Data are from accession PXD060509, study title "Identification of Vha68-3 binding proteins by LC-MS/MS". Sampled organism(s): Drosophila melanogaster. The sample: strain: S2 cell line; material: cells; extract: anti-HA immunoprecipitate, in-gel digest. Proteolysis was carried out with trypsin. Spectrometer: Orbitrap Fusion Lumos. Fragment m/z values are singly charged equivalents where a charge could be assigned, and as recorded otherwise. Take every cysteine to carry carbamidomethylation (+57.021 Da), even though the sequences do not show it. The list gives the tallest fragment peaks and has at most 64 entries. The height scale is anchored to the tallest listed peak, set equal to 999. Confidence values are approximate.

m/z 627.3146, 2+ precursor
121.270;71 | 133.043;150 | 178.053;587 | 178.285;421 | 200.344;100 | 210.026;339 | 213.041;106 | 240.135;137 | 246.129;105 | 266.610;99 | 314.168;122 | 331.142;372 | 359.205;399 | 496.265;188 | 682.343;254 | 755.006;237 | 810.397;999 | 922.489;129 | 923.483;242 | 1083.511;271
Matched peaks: y3 = 359.205, y4 = 496.265, y5 = 682.343, y7 = 810.397, y8 = 923.483, y9 = 1083.511, b3 = 331.142, immonium C(cam) = 133.043
Top hit: VACIGAWHPSR
Confidence: very strong, 99%
Mods: only the fixed ones
Elemental formula: C55H84N18O14S
Error: +0.9 ppm
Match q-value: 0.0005
Measured neutral mass: 1252.615 Da
Stretches of unproven order: V1-A2, G5-A6, P9-R11